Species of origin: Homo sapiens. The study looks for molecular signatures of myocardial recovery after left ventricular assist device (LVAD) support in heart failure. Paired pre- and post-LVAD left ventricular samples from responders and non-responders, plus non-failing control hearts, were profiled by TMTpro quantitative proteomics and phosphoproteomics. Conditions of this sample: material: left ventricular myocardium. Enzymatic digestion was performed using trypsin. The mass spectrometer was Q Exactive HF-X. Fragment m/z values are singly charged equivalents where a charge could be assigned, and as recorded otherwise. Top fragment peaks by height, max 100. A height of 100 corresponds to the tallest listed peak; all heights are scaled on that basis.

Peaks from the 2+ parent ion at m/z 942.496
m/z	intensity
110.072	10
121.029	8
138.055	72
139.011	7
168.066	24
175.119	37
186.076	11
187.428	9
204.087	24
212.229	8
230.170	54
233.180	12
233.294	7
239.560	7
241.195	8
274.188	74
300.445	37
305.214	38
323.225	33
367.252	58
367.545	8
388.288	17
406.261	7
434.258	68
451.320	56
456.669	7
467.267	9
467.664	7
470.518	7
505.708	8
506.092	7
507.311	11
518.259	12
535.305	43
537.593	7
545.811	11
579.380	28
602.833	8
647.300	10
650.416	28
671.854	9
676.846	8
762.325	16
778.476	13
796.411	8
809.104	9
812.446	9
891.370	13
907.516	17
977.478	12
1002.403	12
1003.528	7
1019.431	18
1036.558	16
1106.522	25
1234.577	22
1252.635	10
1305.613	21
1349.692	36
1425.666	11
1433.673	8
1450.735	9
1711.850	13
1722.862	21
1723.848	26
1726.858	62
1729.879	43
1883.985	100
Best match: [TMTpro]-ETPSEEEQAQK[TMTpro] 0.99
Matched intensity: 39%; Backbone bonds with an ion: 9 of 10; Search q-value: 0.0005; Species: Homo sapiens; Measured neutral mass: 1882.977 Da; Order not shown by the fragments: S4-E5
Ions assigned: 451.320 = y1 +K[TMTpro], 579.380 = y2 +Q, 650.416 = y3 +A, 778.476 = y4 +Q, 907.516 = y5 +E, 1036.558 = y6 +E, 1252.635 = y8 +SE, 1349.692 = y9 +P, 1450.735 = y10 +T, 434.258 = b1 +[TMTpro]-E, 535.305 = b2 +T, 977.478 = b6, 1106.522 = b7 +E, 1234.577 = b8 +Q, 1305.613 = b9 +A, 1433.673 = b10 +Q, 406.261 = a1, 507.311 = a2, 1883.985 = p, 305.214 = whole tag